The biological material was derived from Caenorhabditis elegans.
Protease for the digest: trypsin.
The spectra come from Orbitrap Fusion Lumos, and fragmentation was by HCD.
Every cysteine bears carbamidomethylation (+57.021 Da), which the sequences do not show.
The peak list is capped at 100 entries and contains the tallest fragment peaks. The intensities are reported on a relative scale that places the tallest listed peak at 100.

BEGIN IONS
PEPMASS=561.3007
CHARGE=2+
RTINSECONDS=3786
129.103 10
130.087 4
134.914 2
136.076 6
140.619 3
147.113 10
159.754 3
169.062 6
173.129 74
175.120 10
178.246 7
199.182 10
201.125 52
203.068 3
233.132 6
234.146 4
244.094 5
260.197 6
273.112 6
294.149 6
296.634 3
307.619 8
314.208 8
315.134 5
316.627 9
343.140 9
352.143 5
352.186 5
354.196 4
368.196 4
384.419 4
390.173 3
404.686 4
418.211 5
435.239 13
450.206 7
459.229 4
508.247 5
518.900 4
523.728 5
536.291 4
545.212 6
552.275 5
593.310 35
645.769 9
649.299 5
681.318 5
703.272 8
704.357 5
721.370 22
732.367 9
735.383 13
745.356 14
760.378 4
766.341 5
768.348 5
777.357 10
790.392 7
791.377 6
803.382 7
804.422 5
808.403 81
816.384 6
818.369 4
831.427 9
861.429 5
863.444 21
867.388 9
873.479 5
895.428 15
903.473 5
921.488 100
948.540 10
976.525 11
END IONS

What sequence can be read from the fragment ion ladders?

A neutral mass of 1120.587 Da follows from the precursor at m/z 561.3007 with charge 2+.

Beginning at water plus a proton (19.018), read the y ions from the C-terminus:
y1 175.120: +156.102 = R
y3 435.239: +260.119 = a gap that fits L/I + M(+15.99), or P + Y (order open)
y4 536.291: +101.052 = T
y5 593.310: +57.019 = G
y6 721.370: +128.060 = Q
y7 808.403: +87.033 = S
y8 921.488: +113.085 = L/I
Final y -> MH+: 200.11 = a gap that fits L/I + S, or T + V (order open)

b series | from N-terminus | start H+ (1.007):
b2 201.125: +200.118 = a gap that fits L/I + S, or T + V (order open)
b3 314.208: +113.083 = L/I

From these steps alone: <200.118>LSQGT<260.119>R. L is written for L/I.

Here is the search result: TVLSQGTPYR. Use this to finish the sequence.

The gap of 200.118 is TV, calculated 200.116.
The gap of 260.119 is PY, calculated 260.116.
Peptide mass: 1120.588 Da (calculated).

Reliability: 99%
What each peak is:
921.49 → y8
808.40 → y7
173.13 → a2
201.13 → b2
593.31 → y5
721.37 → y6
435.24 → y3
175.12 → y1
314.21 → b3
790.39 → y7-H2O
136.08 → imm Y
791.38 → y7-NH3
418.21 → y3-NH3
903.47 → y8-H2O
352.19 → y6-H2O 2+
536.29 → y4